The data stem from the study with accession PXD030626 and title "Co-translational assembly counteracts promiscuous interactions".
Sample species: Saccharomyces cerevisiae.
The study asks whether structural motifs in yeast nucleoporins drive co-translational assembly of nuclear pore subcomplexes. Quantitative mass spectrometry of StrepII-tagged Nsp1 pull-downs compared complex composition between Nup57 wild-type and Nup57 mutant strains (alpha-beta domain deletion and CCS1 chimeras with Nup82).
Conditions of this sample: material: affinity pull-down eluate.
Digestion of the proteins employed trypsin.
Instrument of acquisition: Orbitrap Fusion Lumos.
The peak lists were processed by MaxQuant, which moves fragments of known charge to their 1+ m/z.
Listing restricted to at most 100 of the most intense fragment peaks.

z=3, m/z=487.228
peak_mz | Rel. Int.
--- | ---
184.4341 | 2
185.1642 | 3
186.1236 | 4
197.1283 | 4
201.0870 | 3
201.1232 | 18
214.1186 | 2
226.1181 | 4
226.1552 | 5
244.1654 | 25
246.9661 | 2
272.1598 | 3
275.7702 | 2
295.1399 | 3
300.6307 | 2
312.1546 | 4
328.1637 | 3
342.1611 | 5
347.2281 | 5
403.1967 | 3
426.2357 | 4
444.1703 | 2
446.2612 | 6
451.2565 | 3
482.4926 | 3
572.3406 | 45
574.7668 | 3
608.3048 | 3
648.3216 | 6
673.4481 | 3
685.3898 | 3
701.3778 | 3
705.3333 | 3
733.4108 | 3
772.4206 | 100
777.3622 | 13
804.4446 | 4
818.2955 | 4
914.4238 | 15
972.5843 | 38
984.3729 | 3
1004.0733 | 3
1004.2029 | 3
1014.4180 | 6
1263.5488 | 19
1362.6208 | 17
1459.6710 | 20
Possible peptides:
#1 PVDSFHESDTTPK (confidence 0.99)
Mods: none
Molecular formula: C63H94N16O24
Share of listed intensity explained: 34%
Backbone bonds with an ion: 8 of 12
Taxon: Saccharomyces cerevisiae
Observed mass: 1458.662 Da
Stretches of unproven order: S4-F5, S8-D9, P12-K13
Fragment matches: 197.1283 b2 | 226.1552 y2-H2O | 244.1654 y2 | 312.1546 b3 | 342.1611 b6^2 | 446.2612 y4 | 574.7668 y10^2 | 648.3216 y6 | 777.3622 y7 | 914.4238 y8 | 1014.4180 b9 | 1263.5488 y11 | 1362.6208 y12 | 1459.6710 p